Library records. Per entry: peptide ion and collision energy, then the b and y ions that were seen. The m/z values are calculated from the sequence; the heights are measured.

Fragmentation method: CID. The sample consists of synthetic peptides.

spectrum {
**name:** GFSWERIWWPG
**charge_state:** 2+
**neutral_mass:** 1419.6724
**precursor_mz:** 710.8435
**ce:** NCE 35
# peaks
	205.097; 1% = b2
	292.129; 1% = b3
	359.171; 26% = y3
	472.243; 1% = y7++
	478.208; 1% = b4
	531.761; 1% = b8++
	545.251; 3% = y4
	565.283; 1% = y8++
	607.251; 1% = b5
	608.799; 3% = y9++
	624.801; 40% = b9++
	658.335; 1% = y5
	673.327; 17% = b10++
	682.333; 1% = y10++
	763.352; 2% = b6
	814.436; 2% = y6
	876.436; 12% = b7
	943.478; 2% = y7
	1062.516; 54% = b8
	1129.558; 1% = y8
	1216.590; 1% = y9
	1248.595; 100% = b9
}

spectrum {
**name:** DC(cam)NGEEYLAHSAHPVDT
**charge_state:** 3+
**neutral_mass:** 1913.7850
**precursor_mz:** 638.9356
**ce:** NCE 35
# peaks
	235.092; 6% = y2
	276.065; 10% = b2
	320.158; 1% = y6++
	334.161; 1% = y3
	390.108; 2% = b3
	431.214; 10% = y4
	432.204; 3% = y8++
	447.129; 2% = b4
	467.723; 3% = y9++
	524.265; 7% = y10++
	568.273; 2% = y5
	576.172; 4% = b5
	595.233; 8% = b10++
	605.796; 10% = y11++
	670.318; 13% = y12++
	674.267; 1% = b12++
	705.214; 29% = b6
	726.342; 4% = y7
	734.839; 6% = y13++
	742.797; 7% = b13++
	763.350; 38% = y14++
	791.323; 1% = b14++
	820.371; 100% = y15++
	840.857; 6% = b15++
	863.401; 2% = y8
	868.278; 77% = b7
	898.371; 14% = b16++
	900.386; 1% = y16++
	934.438; 2% = y9
	981.362; 1% = b8
	1047.522; 1% = y10
	1052.399; 1% = b9
	1210.585; 1% = y11
	1339.628; 1% = y12
	1347.527; 1% = b12
	1484.586; 1% = b13
}

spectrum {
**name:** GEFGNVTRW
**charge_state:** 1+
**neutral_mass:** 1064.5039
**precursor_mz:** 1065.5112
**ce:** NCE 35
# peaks
	334.140; 1% = b3
	361.198; 1% = y2
	391.161; 1% = b4
	462.246; 1% = y3
	505.204; 1% = b5
	561.314; 1% = y4
	604.273; 1% = b6
	675.357; 2% = y5
	705.320; 1% = b7
	732.379; 2% = y6
	861.421; 11% = b8
	879.447; 100% = y7
	1008.490; 1% = y8
}

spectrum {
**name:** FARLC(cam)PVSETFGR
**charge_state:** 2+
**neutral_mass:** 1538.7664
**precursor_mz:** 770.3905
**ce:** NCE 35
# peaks
	219.113; 1% = b2
	232.140; 2% = y2
	348.669; 2% = y6++
	373.194; 1% = b6++
	375.214; 16% = b3
	379.209; 6% = y3
	398.203; 18% = y7++
	422.729; 3% = b7++
	466.245; 2% = b8++
	480.257; 55% = y4
	488.298; 9% = b4
	526.745; 4% = y9++
	581.290; 7% = b10++
	583.287; 3% = y10++
	609.299; 9% = y5
	648.329; 27% = b5
	661.338; 14% = y11++
	683.335; 3% = b12++
	696.331; 28% = y6
	745.381; 7% = b6
	795.400; 5% = y7
	844.450; 34% = b7
	892.452; 100% = y8
	931.482; 20% = b8
	1052.483; 56% = y9
	1060.524; 57% = b9
	1161.572; 16% = b10
	1165.567; 47% = y10
	1308.641; 13% = b11
	1321.668; 2% = y11
	1365.662; 19% = b12
	1392.705; 1% = y12
}

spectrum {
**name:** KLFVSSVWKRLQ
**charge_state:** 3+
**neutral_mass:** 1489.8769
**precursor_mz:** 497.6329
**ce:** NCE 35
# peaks
	147.076; 4% = y1
	195.131; 1% = b3++
	242.186; 1% = b2
	260.160; 2% = y2
	272.682; 1% = y4++
	288.181; 1% = b5++
	365.722; 1% = y5++
	381.231; 1% = b7++
	389.255; 1% = b3
	415.256; 1% = y6++
	416.262; 2% = y3
	474.271; 7% = b8++
	488.323; 12% = b4
	502.288; 1% = y8++
	538.319; 1% = b9++
	544.357; 2% = y4
	551.822; 2% = y9++
	575.355; 1% = b5
	616.369; 28% = b10++
	625.356; 11% = y10++
	662.387; 1% = b6
	672.911; 100% = b11++
	681.898; 26% = y11++
	730.436; 2% = y5
	761.456; 1% = b7
	829.504; 1% = y6
	916.536; 1% = y7
	947.535; 1% = b8
	1003.568; 1% = y8
	1075.630; 1% = b9
	1102.637; 1% = y9
}

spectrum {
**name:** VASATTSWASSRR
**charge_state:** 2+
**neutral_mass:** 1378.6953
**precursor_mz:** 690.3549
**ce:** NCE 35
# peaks
	258.145; 17% = b3
	329.182; 7% = b4
	331.220; 6% = y2
	381.704; 5% = y6++
	418.252; 7% = y3
	425.220; 11% = y7++
	430.230; 16% = b5
	475.744; 16% = y8++
	505.284; 20% = y4
	526.268; 17% = y9++
	531.277; 10% = b6
	561.786; 24% = y10++
	576.321; 24% = y5
	605.302; 100% = y11++
	618.309; 4% = b7
	640.821; 25% = y12++
	762.401; 17% = y6
	804.389; 7% = b8
	849.433; 16% = y7
	875.426; 7% = b9
	950.480; 11% = y8
	962.458; 4% = b10
	1051.528; 8% = y9
	1122.565; 1% = y10
	1205.591; 82% = b12
	1209.597; 4% = y11
}

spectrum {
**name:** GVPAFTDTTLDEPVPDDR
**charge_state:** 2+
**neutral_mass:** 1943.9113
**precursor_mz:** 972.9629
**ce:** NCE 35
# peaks
	290.146; 5% = y2
	325.187; 1% = b4
	405.173; 2% = y3
	472.255; 3% = b5
	502.226; 42% = y4
	528.254; 1% = y9++
	573.303; 2% = b6
	578.778; 1% = y10++
	601.294; 2% = y5
	629.302; 1% = y11++
	688.330; 2% = b7
	698.347; 29% = y6
	737.339; 1% = y13++
	789.378; 2% = b8
	810.873; 1% = y14++
	827.389; 15% = y7
	846.392; 1% = y15++
	890.425; 6% = b9
	894.918; 100% = y16++
	942.416; 19% = y8
	944.452; 5% = y17++
	1003.509; 5% = b10
	1055.500; 11% = y9
	1118.536; 11% = b11
	1156.548; 7% = y10
	1247.579; 20% = b12
	1257.596; 10% = y11
	1344.632; 1% = b13
	1372.623; 8% = y12
	1443.700; 51% = b14
	1473.670; 11% = y13
	1540.753; 2% = b15
	1620.739; 5% = y14
	1655.780; 3% = b16
	1691.776; 1% = y15
	1770.807; 3% = b17
	1788.829; 1% = y16
}

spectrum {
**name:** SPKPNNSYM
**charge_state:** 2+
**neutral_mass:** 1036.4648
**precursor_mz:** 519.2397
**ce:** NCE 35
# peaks
	150.058; 8% = y1
	185.092; 3% = b2
	313.122; 66% = y2
	313.187; 66% = b3
	319.666; 1% = b6++
	363.182; 18% = b7++
	400.154; 6% = y3
	410.240; 1% = b4
	427.197; 44% = y7++
	444.714; 62% = b8++
	475.724; 7% = y8++
	524.283; 1% = b5
	628.240; 1% = y5
	638.326; 16% = b6
	725.292; 100% = y6
	725.358; 100% = b7
	853.387; 7% = y7
	888.421; 97% = b8
	950.440; 1% = y8
}

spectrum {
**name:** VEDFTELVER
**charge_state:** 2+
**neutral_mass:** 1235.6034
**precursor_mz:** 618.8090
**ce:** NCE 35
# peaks
	175.119; 1% = y1
	229.118; 22% = b2
	304.162; 21% = y2
	323.182; 1% = y5++
	344.145; 17% = b3
	403.230; 24% = y3
	447.240; 1% = y7++
	491.214; 11% = b4
	504.753; 1% = y8++
	516.314; 24% = y4
	569.275; 5% = y9++
	592.261; 10% = b5
	645.357; 27% = y5
	721.304; 9% = b6
	746.404; 46% = y6
	834.388; 13% = b7
	893.473; 22% = y7
	933.456; 14% = b8
	1008.500; 100% = y8
	1062.499; 5% = b9
	1137.542; 6% = y9
}

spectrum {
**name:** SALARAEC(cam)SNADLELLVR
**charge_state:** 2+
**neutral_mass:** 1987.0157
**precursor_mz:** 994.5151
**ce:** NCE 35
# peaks
	343.198; 2% = b4
	387.271; 5% = y3
	499.299; 8% = b5
	500.355; 26% = y4
	530.746; 3% = b10++
	565.314; 4% = y10++
	566.264; 6% = b11++
	570.336; 7% = b6
	623.778; 2% = b12++
	629.398; 5% = y5
	645.330; 4% = y11++
	680.320; 6% = b13++
	699.378; 17% = b7
	742.482; 94% = y6
	745.369; 13% = y13++
	801.383; 4% = b15++
	823.420; 7% = y14++
	857.509; 9% = y7
	859.409; 9% = b8
	907.459; 4% = b17++
	928.546; 14% = y8
	946.441; 11% = b9
	1042.589; 6% = y9
	1129.621; 10% = y10
	1131.521; 6% = b11
	1246.548; 100% = b12
	1289.652; 15% = y11
	1359.632; 3% = b13
	1418.694; 11% = y12
	1488.675; 23% = b14
	1489.732; 36% = y13
	1601.759; 4% = b15
	1714.843; 2% = b16
	1716.870; 2% = y15
	1813.911; 13% = b17
}

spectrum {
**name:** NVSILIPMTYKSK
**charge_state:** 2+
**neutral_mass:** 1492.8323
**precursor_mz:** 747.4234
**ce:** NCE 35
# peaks
	214.119; 2% = b2
	234.145; 1% = y2
	301.151; 2% = b3
	362.240; 1% = y3
	379.199; 2% = y6++
	414.235; 3% = b4
	427.726; 3% = y7++
	484.268; 1% = y8++
	525.303; 2% = y4
	527.319; 16% = b5
	540.810; 2% = y9++
	597.352; 2% = y10++
	626.351; 2% = y5
	640.403; 30% = b6
	640.868; 30% = y11++
	674.371; 1% = b12++
	690.402; 3% = y12++
	737.456; 1% = b7
	757.391; 1% = y6
	854.444; 100% = y7
	868.496; 1% = b8
	967.528; 34% = y8
	969.544; 1% = b9
	1080.612; 31% = y9
	1132.607; 1% = b10
	1193.696; 5% = y10
	1260.702; 1% = b11
	1280.728; 14% = y11
	1347.734; 1% = b12
}

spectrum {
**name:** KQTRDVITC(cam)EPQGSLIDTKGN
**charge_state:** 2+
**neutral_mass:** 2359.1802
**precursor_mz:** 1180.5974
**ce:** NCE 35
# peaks
	358.208; 1% = b3
	419.225; 21% = y4
	514.310; 3% = b4
	534.252; 6% = y5
	565.296; 1% = y11++
	616.309; 2% = b10++
	629.337; 19% = b5
	647.336; 4% = y6
	728.405; 13% = b6
	757.375; 1% = b13++
	760.357; 5% = y14++
	760.420; 5% = y7
	800.891; 3% = b14++
	816.898; 2% = y15++
	841.489; 45% = b7
	847.452; 3% = y8
	857.433; 4% = b15++
	866.433; 1% = y16++
	904.473; 11% = y9
	913.975; 13% = b16++
	942.537; 9% = b8
	971.489; 83% = b17++
	1001.997; 1% = y18++
	1022.012; 10% = b18++
	1032.532; 3% = y10
	1052.521; 7% = y19++
	1086.060; 88% = b19++
	1102.567; 10% = b9
	1114.571; 46% = b20++
	1116.550; 25% = y20++
	1129.585; 58% = y11
	1231.610; 100% = b10
	1258.627; 6% = y12
	1328.663; 5% = b11
	1418.658; 6% = y13
	1456.721; 20% = b12
	1513.743; 11% = b13
	1519.706; 26% = y14
	1600.775; 7% = b14
	1632.790; 8% = y15
	1713.859; 15% = b15
	1731.858; 12% = y16
	1826.943; 23% = b16
	1846.885; 2% = y17
	1941.970; 66% = b17
}

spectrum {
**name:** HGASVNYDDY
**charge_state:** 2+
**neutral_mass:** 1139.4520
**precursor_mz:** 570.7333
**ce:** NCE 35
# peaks
	182.081; 21% = y1
	195.088; 1% = b2
	266.125; 1% = b3
	283.638; 1% = b6++
	297.108; 22% = y2
	353.157; 2% = b4
	365.169; 5% = b7++
	412.135; 25% = y3
	422.683; 3% = b8++
	452.225; 23% = b5
	480.196; 19% = b9++
	566.268; 3% = b6
	575.198; 1% = y4
	689.241; 17% = y5
	729.331; 54% = b7
	788.310; 1% = y6
	844.358; 34% = b8
	875.342; 1% = y7
	946.379; 1% = y8
	959.385; 100% = b9
}